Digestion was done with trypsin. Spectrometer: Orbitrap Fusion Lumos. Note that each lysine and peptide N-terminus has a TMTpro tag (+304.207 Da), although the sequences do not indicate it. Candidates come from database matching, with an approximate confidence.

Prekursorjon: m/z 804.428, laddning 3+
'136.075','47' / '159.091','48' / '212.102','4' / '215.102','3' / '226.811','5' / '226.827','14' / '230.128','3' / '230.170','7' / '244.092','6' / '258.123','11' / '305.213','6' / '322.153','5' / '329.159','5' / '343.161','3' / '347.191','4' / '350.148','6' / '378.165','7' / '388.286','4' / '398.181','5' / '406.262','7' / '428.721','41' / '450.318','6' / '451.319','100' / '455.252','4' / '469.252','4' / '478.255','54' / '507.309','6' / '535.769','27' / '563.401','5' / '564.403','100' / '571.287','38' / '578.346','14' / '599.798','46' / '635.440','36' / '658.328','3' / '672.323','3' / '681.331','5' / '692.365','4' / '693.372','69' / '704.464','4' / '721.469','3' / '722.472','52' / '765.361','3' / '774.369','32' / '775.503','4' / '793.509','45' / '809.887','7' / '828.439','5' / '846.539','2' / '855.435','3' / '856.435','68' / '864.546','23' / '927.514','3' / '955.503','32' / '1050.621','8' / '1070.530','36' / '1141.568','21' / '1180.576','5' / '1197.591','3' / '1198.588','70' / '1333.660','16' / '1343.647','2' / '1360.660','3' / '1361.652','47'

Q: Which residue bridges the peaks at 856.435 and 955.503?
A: The spacing comes out at 99.068. That corresponds to valine (V), residue mass 99.068.

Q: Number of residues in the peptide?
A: Peptide length = 17 residues.

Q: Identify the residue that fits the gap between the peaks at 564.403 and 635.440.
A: The gap is 71.037, which matches alanine (A), residue mass 71.037.

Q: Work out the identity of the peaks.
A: 451.319 -> y1, 564.403 -> y2, 635.440 -> y3, 722.472 -> y4, 793.509 -> y5, 864.546 -> y6, 1050.621 -> y7, 406.262 -> b1, 507.309 -> b2, 578.346 -> b3, 693.372 -> b4, 856.435 -> b5, 955.503 -> b6, 1070.530 -> b7, 1141.568 -> b8, 1198.588 -> b9, 1361.652 -> b10, 704.464 -> y4-H2O, 775.503 -> y5-H2O, 846.539 -> y6-H2O, 1180.576 -> b9-H2O, 1343.647 -> b10-H2O, 828.439 -> a5, 927.514 -> a6, 1333.660 -> a10, 215.102 -> VD internal, 230.128 -> WA-CO internal, 244.092 -> DAG internal, 258.123 -> WA internal, 322.153 -> YW-CO internal, 329.159 -> WAA internal, 343.161 -> VDAG internal, 350.148 -> YW internal, 378.165 -> DYV internal, 136.075 -> Imm-Y, 159.091 -> Imm-W, 305.213 -> whole tag

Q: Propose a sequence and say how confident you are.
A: TTADYVDAGYWAASAIK - very strong

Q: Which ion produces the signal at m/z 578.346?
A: At m/z 578.346: b3, corresponding to the first 3 residues (TTA), charge 1+.